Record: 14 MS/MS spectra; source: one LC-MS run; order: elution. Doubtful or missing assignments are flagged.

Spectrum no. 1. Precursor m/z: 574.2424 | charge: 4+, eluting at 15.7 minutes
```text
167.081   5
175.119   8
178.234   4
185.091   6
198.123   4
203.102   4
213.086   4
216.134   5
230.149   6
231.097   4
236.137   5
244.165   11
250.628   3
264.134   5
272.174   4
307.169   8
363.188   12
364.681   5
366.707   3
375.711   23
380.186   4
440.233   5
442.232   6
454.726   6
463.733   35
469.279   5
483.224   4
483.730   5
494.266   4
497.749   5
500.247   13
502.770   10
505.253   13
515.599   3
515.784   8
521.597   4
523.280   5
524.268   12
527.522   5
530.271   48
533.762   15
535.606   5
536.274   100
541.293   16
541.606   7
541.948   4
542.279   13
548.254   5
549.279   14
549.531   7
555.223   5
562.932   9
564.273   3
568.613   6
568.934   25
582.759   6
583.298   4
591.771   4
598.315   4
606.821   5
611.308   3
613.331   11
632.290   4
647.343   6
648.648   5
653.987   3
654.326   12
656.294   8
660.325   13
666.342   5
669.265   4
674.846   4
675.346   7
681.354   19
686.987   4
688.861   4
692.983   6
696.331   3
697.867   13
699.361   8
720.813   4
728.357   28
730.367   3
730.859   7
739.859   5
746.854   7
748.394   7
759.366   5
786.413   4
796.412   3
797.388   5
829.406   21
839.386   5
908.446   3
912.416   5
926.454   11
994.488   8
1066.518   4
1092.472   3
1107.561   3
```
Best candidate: WLHSGRGDDASEEGQNGSS(ph)PK
Chance of being right: 0.75
Alternative assignments: WLHSGRGDDASEEGQNGS(ph)SPK 0.15
Source protein: Alpha-adducin (Add1, Q9QYC0)
Fragment matches, assuming the first:
y2 244.17
a2 272.17
b4 524.27
b10(2+) 548.25
y5 555.22
b11-18(2+) 582.76
b11(2+) 591.77
b12(2+) 656.29
y6 669.27
b13(2+) 720.81

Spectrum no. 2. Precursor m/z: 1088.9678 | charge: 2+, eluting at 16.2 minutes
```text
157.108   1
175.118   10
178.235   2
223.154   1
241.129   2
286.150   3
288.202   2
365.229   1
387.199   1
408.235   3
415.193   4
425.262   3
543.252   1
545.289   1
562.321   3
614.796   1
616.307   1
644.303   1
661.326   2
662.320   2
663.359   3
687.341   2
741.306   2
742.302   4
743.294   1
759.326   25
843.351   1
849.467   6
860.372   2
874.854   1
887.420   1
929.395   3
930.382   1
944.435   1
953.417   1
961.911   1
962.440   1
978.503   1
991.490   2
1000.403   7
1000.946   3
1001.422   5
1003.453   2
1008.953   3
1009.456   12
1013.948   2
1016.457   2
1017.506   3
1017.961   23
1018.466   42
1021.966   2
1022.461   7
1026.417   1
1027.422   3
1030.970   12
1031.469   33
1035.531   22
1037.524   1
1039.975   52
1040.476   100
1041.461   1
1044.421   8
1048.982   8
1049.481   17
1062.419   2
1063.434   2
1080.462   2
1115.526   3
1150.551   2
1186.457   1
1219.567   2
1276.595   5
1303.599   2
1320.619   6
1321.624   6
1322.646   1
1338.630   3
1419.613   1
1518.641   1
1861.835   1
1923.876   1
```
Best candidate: REEQTDTS(ph)DGESVTHHIR
Chance of being right: 0.99
Modifications: phosphorylation on S8
Calculated monoisotopic mass: 2175.9182 Da
Source protein: Guanine nucleotide-binding protein-like 1 (Gnl1, P36916)
Fragment matches:
y1-18 157.11
y1 175.12
b2 286.15
y2 288.20
a3 387.20
y3-17 408.24
b3 415.19
y3 425.26
b4 543.25
y4-17 545.29
y4 562.32
a5 616.31
b5 644.30
b6-17 742.30
b6 759.33
b7-17 843.35
y7 849.47
b7 860.37
b8-98 929.40
y8 978.50
y9 1035.53
prec-98(2+) 1039.98
prec-98(2+) 13C 1040.48
b9-98 1044.42
prec-17(2+) 1080.46
y10 1150.55
y11-98 1219.57
y12-98 1320.62
y12-98 13C 1321.62

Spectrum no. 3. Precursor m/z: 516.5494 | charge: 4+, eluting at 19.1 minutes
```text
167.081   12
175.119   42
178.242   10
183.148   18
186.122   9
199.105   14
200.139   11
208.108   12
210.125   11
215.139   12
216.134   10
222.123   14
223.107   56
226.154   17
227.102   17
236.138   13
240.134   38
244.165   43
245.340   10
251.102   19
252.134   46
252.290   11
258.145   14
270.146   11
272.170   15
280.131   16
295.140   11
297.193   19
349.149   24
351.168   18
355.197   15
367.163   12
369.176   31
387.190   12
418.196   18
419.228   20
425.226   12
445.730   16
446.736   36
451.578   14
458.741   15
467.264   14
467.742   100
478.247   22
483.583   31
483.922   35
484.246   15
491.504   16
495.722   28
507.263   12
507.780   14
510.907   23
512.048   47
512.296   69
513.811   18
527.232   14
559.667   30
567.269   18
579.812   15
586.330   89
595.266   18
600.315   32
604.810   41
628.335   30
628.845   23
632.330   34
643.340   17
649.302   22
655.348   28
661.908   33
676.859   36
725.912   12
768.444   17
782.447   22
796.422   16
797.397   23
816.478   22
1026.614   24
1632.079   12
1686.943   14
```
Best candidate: EKEPEKPAKPLTTEKLPK
Chance of being right: 0.90
Modifications: none
Calculated monoisotopic mass: 2062.1674 Da
Source protein: Stromal membrane-associated protein 1 (Smap1, Q91VZ6)
Fragment matches:
y2-18 226.15
b2-18 240.13
y2 244.17
b2 258.15
int KPA 297.19
int KEP 355.20
b3-18 369.18
b3 387.19
prec-18(4+) 512.05
prec-17(4+) 512.30
y9(2+) 513.81
y15(3+) 559.67
b5-18 595.27
y12(2+) 661.91
y7 816.48
y9 1026.61

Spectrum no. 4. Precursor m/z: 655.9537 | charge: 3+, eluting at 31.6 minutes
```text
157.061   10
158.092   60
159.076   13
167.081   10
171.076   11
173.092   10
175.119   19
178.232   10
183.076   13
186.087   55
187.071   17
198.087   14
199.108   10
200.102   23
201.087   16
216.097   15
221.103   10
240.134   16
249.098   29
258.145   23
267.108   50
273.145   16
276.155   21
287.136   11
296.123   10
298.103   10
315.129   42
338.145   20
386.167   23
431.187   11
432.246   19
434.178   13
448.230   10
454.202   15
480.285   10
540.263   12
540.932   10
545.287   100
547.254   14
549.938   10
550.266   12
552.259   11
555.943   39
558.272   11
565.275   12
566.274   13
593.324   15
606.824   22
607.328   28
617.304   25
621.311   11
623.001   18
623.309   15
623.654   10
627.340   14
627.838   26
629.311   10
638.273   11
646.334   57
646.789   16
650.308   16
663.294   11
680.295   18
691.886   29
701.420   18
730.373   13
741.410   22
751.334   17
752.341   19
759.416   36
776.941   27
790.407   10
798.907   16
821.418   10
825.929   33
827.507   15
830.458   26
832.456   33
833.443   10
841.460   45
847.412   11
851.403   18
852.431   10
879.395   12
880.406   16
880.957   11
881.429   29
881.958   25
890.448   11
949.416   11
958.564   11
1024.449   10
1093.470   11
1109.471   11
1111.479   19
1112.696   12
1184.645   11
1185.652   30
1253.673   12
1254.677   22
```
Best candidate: DS(ph)SHERAESQLTPC(cam)IR
Chance of being right: 0.50
Alternative assignments: DSS(ph)HERAESQLTPC(cam)IR 0.40
Source protein: BTB/POZ domain-containing protein 10 (Btbd10, Q80X66)
Fragment matches, assuming the first:
y1-17 158.09
y1 175.12
y4(2+) 273.15
y3 448.23
y4 545.29
y5-17 629.31
y5 646.33
y12(2+) 730.37
y6-18 741.41
y6 759.42
y13(2+) 798.91
b10-98 1109.47

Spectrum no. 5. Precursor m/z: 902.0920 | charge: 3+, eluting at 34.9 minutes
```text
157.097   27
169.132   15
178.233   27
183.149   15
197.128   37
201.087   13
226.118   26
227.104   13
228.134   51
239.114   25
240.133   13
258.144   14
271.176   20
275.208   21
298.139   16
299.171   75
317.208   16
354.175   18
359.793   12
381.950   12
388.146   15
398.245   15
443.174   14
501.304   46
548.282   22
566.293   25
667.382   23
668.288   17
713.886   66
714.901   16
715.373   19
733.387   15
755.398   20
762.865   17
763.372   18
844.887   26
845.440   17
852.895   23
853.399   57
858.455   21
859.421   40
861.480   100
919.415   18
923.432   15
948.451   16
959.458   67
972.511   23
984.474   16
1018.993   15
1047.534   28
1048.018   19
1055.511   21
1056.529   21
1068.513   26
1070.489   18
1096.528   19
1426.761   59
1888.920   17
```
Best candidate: AAVGVTGNDITT(ph)PPNKEPPPS(ph)PEKK
Chance of being right: 0.60
Alternative assignments: AAVGVT(ph)GNDITTPPNKEPPPS(ph)PEKK 0.20; AAVGVTGNDIT(ph)TPPNKEPPPS(ph)PEKK 0.10
Source protein: Microtubule-associated protein 4 (Map4, P27546)
Fragment matches, assuming the first:
int VG 157.10
int EP 227.10
int AVG 228.13
int KE-18 240.13
int KE 258.14
a4 271.18
y2 275.21
b4 299.17
int TGND 388.15
b5 398.25
y4 501.30
int PPNKE 566.29
y6-98 667.38
y5 668.29
y13-98(2+) 713.89
y13(2+) 762.87
y13(2+) 13C 763.37
y14-17(2+) 844.89
y14(2+) 853.40
y8-98 861.48
y8 959.46
b20(2+) 1018.99
y9-18 1070.49
y13-98 1426.76

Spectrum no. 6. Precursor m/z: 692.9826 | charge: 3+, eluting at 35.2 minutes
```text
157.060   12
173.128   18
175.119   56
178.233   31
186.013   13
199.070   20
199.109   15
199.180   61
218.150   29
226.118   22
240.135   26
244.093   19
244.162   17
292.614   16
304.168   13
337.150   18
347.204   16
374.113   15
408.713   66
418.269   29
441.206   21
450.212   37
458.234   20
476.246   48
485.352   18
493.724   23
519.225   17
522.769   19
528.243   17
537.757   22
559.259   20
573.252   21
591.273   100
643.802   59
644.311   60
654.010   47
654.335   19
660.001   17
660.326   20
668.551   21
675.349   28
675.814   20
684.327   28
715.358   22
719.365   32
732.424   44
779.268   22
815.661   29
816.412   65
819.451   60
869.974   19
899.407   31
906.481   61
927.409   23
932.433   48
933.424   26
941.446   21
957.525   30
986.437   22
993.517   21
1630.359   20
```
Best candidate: KSAELDAS(ph)DSSSSSNLSLAK
Chance of being right: 0.80
Alternative assignments: KSAELDASDS(ph)SSSSNLSLAK 0.05
Source protein: MAP/microtubule affinity-regulating kinase 3 (Mark3, Q03141)
Fragment matches, assuming the first:
b2-17 199.11
y2 218.15
y4 418.27
b9-98(2+) 450.21
b10-98(2+) 493.72
prec-98(3+) 660.33
b7 715.36
y7 732.42
y8 819.45
b9-98 899.41
y9 906.48
b10-98 986.44
y10 993.52

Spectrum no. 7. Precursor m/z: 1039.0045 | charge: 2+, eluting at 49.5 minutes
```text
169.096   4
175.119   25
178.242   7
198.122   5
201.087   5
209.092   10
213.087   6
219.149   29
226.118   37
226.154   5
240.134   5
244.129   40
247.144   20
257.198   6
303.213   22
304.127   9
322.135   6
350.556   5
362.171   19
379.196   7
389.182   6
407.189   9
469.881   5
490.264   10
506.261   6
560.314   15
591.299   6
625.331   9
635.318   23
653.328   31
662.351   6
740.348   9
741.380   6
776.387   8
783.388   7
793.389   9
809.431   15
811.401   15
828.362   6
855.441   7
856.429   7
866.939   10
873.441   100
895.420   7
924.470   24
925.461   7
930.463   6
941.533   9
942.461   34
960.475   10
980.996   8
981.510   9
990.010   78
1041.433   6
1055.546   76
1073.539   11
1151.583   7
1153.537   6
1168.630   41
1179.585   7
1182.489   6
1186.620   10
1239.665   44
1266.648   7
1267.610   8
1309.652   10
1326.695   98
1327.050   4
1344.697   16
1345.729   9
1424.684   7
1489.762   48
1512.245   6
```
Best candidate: FVDKYSALLS(ph)PSEQEKR
Chance of being right: 0.99
Modifications: phosphorylation on S10
Calculated monoisotopic mass: 2075.9929 Da
Source protein: Arf-GAP with coiled-coil, ANK repeat and PH domain-containing protein 2 (Acap2, Q6ZQK5)
Fragment matches:
y1 175.12
a2 219.15
int DK 244.13
b2 247.14
y2 303.21
b3 362.17
int KYS 379.20
int DKY 407.19
b4 490.26
int VDKY 506.26
y4 560.31
a5 625.33
b5-18 635.32
b5 653.33
y6 776.39
b7-18 793.39
y14-98(2+) 809.43
b7 811.40
y15-98(2+) 866.94
y7 873.44
y8-98 942.46
prec-98(2+) 990.01
y9-98 1055.55
y10-98 1168.63
y11-98 1239.67
y12-98 1326.70
y12 1424.68
y13-98 1489.76

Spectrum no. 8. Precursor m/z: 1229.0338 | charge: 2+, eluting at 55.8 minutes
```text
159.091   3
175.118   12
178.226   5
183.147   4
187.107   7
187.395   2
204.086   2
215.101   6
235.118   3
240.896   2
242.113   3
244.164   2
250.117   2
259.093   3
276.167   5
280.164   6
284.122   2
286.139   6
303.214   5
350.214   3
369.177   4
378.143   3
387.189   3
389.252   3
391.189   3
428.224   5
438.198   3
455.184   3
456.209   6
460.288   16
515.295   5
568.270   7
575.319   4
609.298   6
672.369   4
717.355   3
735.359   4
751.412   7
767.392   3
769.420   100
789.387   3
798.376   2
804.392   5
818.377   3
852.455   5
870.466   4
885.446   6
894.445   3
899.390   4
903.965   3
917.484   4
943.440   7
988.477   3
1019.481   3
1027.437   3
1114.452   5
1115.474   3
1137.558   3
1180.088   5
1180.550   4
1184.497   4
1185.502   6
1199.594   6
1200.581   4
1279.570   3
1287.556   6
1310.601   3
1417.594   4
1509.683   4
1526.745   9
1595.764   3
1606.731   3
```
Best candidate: DVATS(ph)PIS(ph)PTENNTTPPDALTR
Chance of being right: 0.85
Alternative assignments: DVATS(ph)PISPTENNTT(ph)PPDALTR 0.05
Modifications: phosphorylation on S5 and phosphorylation on S8
Calculated monoisotopic mass: 2456.0509 Da
Source protein: Serine/threonine-protein kinase PAK 1 (Pak1, O88643)
Fragment matches, assuming the first:
y1 175.12
a2 187.11
b2 215.10
y2 276.17
int PDA 284.12
b3 286.14
b4-18 369.18
int S(ph)PI 378.14
b4 387.19
y3 389.25
b5-98 456.21
y4 460.29
y5 575.32
y6 672.37
y7-18 751.41
y7 769.42
y15-98(2+) 798.38
y8-18 852.46
y8 870.47
y17-18(2+) 943.44
y18-17(2+) 1027.44
y11 1199.59
y14 1526.75
y15-98 1595.76

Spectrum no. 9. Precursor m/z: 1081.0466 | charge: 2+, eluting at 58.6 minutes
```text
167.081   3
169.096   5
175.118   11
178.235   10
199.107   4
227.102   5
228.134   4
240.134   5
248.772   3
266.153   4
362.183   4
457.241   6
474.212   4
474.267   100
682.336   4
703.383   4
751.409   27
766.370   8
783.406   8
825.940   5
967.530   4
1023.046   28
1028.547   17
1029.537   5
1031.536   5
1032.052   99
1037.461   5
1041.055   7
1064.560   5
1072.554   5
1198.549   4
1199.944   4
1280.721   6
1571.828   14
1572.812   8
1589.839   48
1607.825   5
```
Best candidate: EHLLS(ph)PPRSPALPPDPTTR
Chance of being right: 0.85
Alternative assignments: EHLLSPPRS(ph)PALPPDPTTR 0.05
Modifications: phosphorylation on S5
Calculated monoisotopic mass: 2160.0729 Da
Source protein: Protein shisa-7 (Shisa7, Q8C3Q5)
Fragment matches, assuming the first:
int PA 169.10
y1 175.12
int PT 199.11
b3-18 362.18
y4-17 457.24
y4 474.27
y14(2+) 751.41
y7-17 766.37
y7 783.41
y9 967.53
prec-98(2+) 1032.05
y10 1064.56
b12-98 1280.72
b14 1572.81
b15-98 1589.84

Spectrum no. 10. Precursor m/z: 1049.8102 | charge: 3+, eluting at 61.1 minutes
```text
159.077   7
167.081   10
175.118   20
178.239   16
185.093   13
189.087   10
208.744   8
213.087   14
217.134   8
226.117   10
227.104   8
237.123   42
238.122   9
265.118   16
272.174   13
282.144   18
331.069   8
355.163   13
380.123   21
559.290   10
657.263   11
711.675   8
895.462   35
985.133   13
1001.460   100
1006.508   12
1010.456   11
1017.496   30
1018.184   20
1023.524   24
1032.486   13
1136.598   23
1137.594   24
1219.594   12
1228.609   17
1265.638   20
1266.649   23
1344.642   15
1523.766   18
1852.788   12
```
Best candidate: TYYS(ph)PVYRS(ph)PNHGTVELQGSQTALYR
Chance of being right: 0.35
Alternative assignments: TYYSPVYRS(ph)PNHGT(ph)VELQGSQTALYR 0.20; TYYSPVY(ph)RS(ph)PNHGTVELQGSQTALYR 0.05; TYYS(ph)PVY(ph)RSPNHGTVELQGSQTALYR 0.05
Fragment matches, assuming the first:
y1 175.12
a2 237.12
b2 265.12
y8 895.46
y9-17 1006.51
y18-18(2+) 1010.46
y9 1023.52
y10 1136.60
y10 13C 1137.59
y21-18(2+) 1219.59
y21(2+) 1228.61
y11 1265.64
y11 13C 1266.65

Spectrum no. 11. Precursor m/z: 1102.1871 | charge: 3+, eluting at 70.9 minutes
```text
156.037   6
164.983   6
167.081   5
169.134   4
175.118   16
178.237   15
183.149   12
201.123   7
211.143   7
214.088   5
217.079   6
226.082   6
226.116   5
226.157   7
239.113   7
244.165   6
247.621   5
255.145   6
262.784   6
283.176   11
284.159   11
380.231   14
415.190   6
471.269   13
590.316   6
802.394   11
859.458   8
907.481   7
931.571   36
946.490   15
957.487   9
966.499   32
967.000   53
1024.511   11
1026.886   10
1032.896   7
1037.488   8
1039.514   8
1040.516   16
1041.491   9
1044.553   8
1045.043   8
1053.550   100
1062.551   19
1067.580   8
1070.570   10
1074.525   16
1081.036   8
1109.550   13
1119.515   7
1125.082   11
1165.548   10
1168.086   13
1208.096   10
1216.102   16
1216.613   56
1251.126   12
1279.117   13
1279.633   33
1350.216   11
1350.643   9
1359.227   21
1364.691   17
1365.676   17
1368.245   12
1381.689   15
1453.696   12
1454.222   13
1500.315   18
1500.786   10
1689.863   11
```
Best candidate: TSLGSGFGS(ph)PSVTDSRPLNPSAYSSSTLPAQR
Chance of being right: 0.75
Alternative assignments: TSLGS(ph)GFGSPSVTDSRPLNPSAYSSSTLPAQR 0.05
Fragment matches, assuming the first:
y1 175.12
b3-18 284.16
y4 471.27
y8 859.46
y9 946.49
y18-18(2+) 957.49
y18(2+) 966.50
y18(2+) 13C 967.00
y20(2+) 1074.53
y10 1109.55
y23(2+) 1216.10
y25-98(2+) 1279.12
y13 1364.69

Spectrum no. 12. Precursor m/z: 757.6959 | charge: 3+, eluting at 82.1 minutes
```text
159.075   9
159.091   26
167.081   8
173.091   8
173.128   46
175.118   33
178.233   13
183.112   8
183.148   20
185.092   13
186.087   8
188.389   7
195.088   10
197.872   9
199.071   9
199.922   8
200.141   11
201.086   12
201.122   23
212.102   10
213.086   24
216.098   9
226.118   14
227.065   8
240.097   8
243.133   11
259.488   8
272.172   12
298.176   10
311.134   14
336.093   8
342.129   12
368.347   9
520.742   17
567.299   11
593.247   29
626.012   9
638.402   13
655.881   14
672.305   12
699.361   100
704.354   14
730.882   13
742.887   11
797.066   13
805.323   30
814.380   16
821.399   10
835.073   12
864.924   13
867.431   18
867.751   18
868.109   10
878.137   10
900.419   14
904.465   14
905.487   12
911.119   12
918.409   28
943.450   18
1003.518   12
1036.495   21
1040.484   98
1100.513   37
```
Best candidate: RTS(ph)PAPDILSLPEDPC(cam)LGPR
Chance of being right: 0.80
Alternative assignments: RT(ph)SPAPDILSLPEDPC(cam)LGPR 0.10
Source protein: Capping protein, Arp2/3 and myosin-I linker protein 2 (Carmil2, Q3V3V9)
Fragment matches, assuming the first:
y1 175.12
y2 272.17
int SLP 298.18
int S(ph)PA 336.09
int PED 342.13
y9(2+) 520.74
b5 593.25
y6 699.36
b7 805.32
y7 814.38
b8 918.41
y9 1040.48
b10-18 1100.51

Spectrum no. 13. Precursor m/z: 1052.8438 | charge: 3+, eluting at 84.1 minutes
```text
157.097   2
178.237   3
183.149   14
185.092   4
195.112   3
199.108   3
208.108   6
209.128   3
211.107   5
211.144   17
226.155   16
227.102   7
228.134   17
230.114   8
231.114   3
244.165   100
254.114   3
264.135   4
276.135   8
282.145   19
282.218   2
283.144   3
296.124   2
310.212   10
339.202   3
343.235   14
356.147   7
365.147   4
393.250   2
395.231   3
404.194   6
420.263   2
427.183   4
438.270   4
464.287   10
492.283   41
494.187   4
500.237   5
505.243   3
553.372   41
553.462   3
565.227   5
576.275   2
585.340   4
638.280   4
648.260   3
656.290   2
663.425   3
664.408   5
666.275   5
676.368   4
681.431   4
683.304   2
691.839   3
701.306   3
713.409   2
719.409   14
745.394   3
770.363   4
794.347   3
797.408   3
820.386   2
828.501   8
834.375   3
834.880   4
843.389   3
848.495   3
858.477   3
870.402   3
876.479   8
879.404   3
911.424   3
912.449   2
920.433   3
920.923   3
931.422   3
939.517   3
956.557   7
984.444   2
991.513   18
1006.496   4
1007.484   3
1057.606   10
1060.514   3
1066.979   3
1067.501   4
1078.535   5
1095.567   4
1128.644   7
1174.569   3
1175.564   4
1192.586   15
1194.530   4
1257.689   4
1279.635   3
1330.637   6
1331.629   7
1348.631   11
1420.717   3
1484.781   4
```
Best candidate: VQPPSPLPSSIDSNSS(ph)PEEATQFQPIVPK
Chance of being right: 0.60
Alternative assignments: VQPPSPLPSSIDSNS(ph)SPEEATQFQPIVPK 0.15; VQPPSPLPSS(ph)IDSNSSPEEATQFQPIVPK 0.05
Source protein: Ankyrin-2 (Ank2, Q8C8R3)
Fragment matches, assuming the first:
b2-17 211.11
y2-18 226.16
b2 228.13
y2 244.17
int PPS-18 264.14
int PPS 282.15
int PIV 310.21
int QPI 339.20
y3 343.24
int PEE 356.15
int PSPL 395.23
int QFQ 404.19
int PEEA 427.18
int QPIV 438.27
int PPSPL 492.28
int PSSID 500.24
int TQFQ 505.24
y5 553.37
int PEEATQ 656.29
y6-17 664.41
y6 681.43
b7 719.41
y7 828.50
y8 956.56
y9 1057.61
y20-98(2+) 1078.54
y10 1128.64
y11 1257.69

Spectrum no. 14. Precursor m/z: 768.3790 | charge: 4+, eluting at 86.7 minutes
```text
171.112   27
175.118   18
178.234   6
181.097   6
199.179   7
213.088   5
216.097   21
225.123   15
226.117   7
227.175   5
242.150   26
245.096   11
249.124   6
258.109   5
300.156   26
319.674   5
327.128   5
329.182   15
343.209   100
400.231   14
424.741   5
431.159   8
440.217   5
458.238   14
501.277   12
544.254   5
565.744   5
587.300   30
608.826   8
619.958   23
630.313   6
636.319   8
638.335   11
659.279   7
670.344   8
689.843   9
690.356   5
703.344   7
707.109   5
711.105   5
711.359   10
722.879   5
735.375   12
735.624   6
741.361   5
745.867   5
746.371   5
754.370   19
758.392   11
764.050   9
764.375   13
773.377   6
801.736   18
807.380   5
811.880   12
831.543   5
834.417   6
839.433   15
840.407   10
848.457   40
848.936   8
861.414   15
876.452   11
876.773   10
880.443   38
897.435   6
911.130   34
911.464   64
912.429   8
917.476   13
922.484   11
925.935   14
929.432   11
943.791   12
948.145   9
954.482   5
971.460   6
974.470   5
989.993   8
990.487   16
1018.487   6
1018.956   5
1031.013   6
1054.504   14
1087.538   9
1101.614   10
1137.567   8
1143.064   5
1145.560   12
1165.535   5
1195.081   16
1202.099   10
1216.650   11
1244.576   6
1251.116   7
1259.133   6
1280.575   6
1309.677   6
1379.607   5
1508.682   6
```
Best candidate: LQSQLLS(ph)IEKEVDEYKNFRPDDPAR
Chance of being right: 0.98
Modifications: phosphorylation on S7
Calculated monoisotopic mass: 3069.4808 Da
Source protein: Dynamin-1 (Dnm1, P39053)
Fragment matches:
y1 175.12
b2-17 225.12
b2 242.15
b3 329.18
y3 343.21
b4-17 440.22
y4 458.24
y11(2+) 689.84
y17(3+) 703.34
y12-17(2+) 745.87
y12-17(2+) 13C 746.37
y12(2+) 754.37
b13-18(2+) 773.38
y13(2+) 811.88
y14(2+) 861.41
y15(2+) 925.94
y23(3+) 943.79
y16(2+) 989.99
y16(2+) 13C 990.49
y17(2+) 1054.50
y9 1087.54
y19-98(2+) 1145.56
y20-98(2+) 1202.10

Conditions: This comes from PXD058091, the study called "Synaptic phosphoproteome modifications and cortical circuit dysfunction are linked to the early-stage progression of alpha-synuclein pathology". Organism: Mus musculus. Conditions of this sample: strain: C57; material: sensorimotor cortex homogenate; treatment: alpha-synuclein preformed fibrils; time: 3 months post-injection; extract: phosphopeptide enrichment (PolyMAC). The proteins had been digested by trypsin. MS/MS on Orbitrap Fusion Lumos, fragmentation by HCD.